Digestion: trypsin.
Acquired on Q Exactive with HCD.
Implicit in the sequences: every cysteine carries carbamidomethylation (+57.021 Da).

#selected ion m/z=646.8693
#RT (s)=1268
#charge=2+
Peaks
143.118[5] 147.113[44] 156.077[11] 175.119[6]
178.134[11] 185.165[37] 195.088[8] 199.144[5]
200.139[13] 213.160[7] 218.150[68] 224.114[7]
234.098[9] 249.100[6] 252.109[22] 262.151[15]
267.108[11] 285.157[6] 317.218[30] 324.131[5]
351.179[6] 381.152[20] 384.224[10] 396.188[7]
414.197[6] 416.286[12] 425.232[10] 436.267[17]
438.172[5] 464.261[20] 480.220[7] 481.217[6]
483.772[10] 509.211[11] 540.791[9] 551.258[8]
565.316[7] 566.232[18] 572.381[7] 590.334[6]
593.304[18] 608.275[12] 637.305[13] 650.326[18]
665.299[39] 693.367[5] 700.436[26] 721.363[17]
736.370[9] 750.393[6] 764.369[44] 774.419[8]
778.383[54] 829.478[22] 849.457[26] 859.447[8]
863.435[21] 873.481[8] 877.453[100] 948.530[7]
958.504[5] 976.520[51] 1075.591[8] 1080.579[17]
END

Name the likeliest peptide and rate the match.
LVGGHEGAGVVVAK (secure, 99%)

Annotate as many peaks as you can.
y1	147.11
a2	185.17
GH internal	195.09
VV internal	199.14
y2-H2O	200.14
b2	213.16
y2	218.15
HE-H2O internal	249.10
GGH internal	252.11
HE internal	267.11
GAGV internal	285.16
y3	317.22
GHE internal	324.13
VGGH internal	351.18
GGHE internal	381.15
y4	416.29
a5	436.27
b5	464.26
y10²⁺	483.77
y12²⁺	540.79
y6	572.38
b6	593.30
b7	650.33
a8	693.37
y8	700.44
b8	721.36
a9	750.39
b9	778.38
y9	829.48
a10	849.46
b10-H2O	859.45
b10	877.45
y10-H2O	948.53
b11-H2O	958.50
b11	976.52
b12	1075.59
y12	1080.58

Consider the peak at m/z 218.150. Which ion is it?
What appears at m/z 218.150 is y2, namely the last 2 residues (AK), charge 1+.

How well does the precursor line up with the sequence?
The calculated m/z is 646.8697, so the error is -0.6 ppm.

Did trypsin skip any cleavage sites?
None were missed.